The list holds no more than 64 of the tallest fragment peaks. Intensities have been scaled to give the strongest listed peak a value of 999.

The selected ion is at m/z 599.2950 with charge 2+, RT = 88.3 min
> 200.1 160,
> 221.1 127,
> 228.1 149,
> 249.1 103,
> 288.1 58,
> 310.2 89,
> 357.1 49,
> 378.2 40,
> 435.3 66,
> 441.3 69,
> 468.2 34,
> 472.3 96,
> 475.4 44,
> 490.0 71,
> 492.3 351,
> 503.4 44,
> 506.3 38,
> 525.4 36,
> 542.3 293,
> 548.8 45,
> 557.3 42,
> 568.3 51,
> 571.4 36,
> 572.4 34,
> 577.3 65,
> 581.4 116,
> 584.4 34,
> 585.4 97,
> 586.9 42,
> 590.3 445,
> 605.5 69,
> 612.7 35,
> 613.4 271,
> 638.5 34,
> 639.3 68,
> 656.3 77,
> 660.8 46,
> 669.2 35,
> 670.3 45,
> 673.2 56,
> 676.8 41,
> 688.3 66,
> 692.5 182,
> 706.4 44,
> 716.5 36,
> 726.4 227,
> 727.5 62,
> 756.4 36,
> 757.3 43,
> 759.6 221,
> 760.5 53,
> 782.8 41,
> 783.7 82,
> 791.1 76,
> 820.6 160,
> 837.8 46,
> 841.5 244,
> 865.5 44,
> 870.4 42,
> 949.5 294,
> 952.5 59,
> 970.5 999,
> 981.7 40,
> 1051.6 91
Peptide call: (+57.02)-GLEDIATMYK (0.55)
Neutral mass: 1196.575 Da
Peak labels: y2 = 310.2; y3 = 441.3; y4 = 542.3; y5 = 613.4; y6 = 726.4; y7 = 841.5; y8 = 970.5; b2 = 228.1; b3 = 357.1; b4 = 472.3; b5 = 585.4; b6 = 656.3; b7 = 757.3; b9 = 1051.6; y8-18 = 952.5; b6-18 = 638.5; b8-18 = 870.4; a2 = 200.1; a5 = 557.3; prec-18^2 = 590.3; y6 13C = 727.5

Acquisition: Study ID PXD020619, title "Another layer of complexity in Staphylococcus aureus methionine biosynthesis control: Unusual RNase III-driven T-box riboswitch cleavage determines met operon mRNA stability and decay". Species of origin: Staphylococcus aureus subsp. aureus str. Newman. Experimental condition: strain: Newman; material: cells; medium: chemically defined medium without methionine; treatment: methionine addition after methionine deprivation; dose: 10 mM methionine; time: 240 min after methionine addition; method: Orbitrap Elite, label-free. The enzyme used for digestion was trypsin. Fragmentation | CID. Fragment m/z values are accurate only to about 0.5.